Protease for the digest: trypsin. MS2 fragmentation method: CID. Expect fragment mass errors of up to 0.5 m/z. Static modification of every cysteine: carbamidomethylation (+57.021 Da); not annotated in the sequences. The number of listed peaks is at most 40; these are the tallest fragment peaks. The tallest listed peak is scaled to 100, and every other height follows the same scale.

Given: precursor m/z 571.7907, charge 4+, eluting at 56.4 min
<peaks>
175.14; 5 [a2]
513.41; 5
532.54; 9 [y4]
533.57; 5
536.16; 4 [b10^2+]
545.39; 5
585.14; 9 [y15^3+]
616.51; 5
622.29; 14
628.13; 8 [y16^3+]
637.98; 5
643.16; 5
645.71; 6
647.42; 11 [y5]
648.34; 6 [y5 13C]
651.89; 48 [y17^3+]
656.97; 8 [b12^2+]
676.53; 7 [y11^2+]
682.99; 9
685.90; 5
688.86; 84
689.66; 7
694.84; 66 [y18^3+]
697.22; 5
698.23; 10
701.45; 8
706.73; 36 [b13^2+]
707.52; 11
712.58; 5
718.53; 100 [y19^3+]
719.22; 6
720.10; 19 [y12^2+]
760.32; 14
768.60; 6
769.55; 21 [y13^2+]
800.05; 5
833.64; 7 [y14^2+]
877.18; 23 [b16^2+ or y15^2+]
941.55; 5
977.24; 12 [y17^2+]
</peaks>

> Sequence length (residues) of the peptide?
20 residues in total.

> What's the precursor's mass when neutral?
Neutral mass: 2283.134 Da; formula: (m/z − 1.00728) × 4.

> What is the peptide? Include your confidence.
1. MAEAESQVSHLEVILDQKEK [0.99]

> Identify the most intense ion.
m/z 718.53, ion y19^3+, the last 19 residues (AEAESQVSHLEVILDQKEK), charge 3+.

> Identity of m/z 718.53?
m/z 718.53 is y19^3+: the last 19 residues (AEAESQVSHLEVILDQKEK), charge 3+.

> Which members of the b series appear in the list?
b10, b12 and b13.

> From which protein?
ERC protein 2 (Erc2, Q6PH08, Mus musculus), residues 332 to 351; the same sequence is also encoded elsewhere (other genes: 2).